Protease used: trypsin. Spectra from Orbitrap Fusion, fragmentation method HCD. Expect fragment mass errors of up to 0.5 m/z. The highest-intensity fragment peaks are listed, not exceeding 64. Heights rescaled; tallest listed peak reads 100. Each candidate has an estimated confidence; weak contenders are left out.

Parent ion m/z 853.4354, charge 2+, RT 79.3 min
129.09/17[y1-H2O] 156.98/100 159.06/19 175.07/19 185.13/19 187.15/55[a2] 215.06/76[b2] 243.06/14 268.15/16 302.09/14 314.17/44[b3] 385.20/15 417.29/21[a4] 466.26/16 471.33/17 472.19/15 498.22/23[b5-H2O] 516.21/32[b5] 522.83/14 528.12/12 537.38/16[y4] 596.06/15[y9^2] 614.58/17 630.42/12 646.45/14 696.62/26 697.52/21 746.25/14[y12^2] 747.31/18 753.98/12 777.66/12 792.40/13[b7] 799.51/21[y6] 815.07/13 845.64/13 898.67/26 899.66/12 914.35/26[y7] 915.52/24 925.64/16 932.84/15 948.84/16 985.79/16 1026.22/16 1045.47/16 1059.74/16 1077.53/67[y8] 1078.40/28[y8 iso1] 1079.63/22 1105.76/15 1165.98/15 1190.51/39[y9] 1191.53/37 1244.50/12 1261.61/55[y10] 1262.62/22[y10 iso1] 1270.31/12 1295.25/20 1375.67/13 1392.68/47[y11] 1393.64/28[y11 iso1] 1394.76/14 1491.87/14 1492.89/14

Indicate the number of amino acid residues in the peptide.
Residues: 14.

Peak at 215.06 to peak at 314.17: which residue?
For a gap of 99.11, the match is valine (V), with residue mass 99.07.

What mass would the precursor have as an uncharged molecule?
Using (m/z − 1.00728) × 2, the mass is 1704.856 Da.

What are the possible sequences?
1. TLVMAIYDFDRFSK: near certain

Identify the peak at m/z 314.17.
m/z 314.17 corresponds to b3, i.e. the first 3 residues (TLV), charge 1+.